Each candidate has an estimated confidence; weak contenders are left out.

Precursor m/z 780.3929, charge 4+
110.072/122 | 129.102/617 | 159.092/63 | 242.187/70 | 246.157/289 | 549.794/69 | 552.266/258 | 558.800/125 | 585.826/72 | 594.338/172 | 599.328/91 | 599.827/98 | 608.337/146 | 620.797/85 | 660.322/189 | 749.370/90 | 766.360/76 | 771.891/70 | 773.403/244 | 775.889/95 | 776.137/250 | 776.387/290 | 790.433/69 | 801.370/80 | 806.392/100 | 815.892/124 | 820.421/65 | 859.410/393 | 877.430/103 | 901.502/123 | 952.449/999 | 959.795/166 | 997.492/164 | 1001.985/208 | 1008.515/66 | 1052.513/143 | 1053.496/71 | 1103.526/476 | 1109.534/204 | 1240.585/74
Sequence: KLESSDLKNTVWSVQYHPEAGPGPHDAR, tentative or KIESSDLKNTVWSVQYHPEAGPGPHDAR, tentative
The I/L forms fit the peaks equally well.
Observed mass: 3117.542 Da
Fragment matches for the leading candidate: 952.449 is y17(2+), 1103.526 is y11, 859.410 is y16(2+), 776.387 is prec-NH3(4+) iso1, 246.157 is y2, 552.266 is y11(2+), 776.137 is prec-NH3(4+), 773.403 is b7, 1001.985 is y18(2+), 1109.534 is y20(2+), 660.322 is b6, 959.795 is y26(3+), 997.492 is y27(3+), 608.337 is b11(2+), 1052.513 is y19(2+), 558.800 is b10(2+), 815.892 is y15(2+), 901.502 is b8, 110.072 is imm H, 877.430 is y9, 806.392 is y8, 599.827 is b11-NH3(2+), 775.889 is prec-H2O(4+), 599.328 is b11-H2O(2+), 749.370 is y7, 620.797 is y12(2+), 766.360 is y14(2+), 1240.585 is y12, 242.187 is b2, 549.794 is b10-H2O(2+), 1008.515 is b17(2+), 820.421 is y22(3+), 159.092 is imm W

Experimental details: The study's record names Nitratidesulfovibrio vulgaris str. Hildenborough and Methanococcus maripaludis S2. Experimental condition: treatment: monoculture; material: whole cells; medium: CCMA medium, anaerobic, 37 °C; time: stationary phase. Proteolysis was carried out with trypsin. Fragment spectra were generated by HCD and measured on Orbitrap Exploris 480.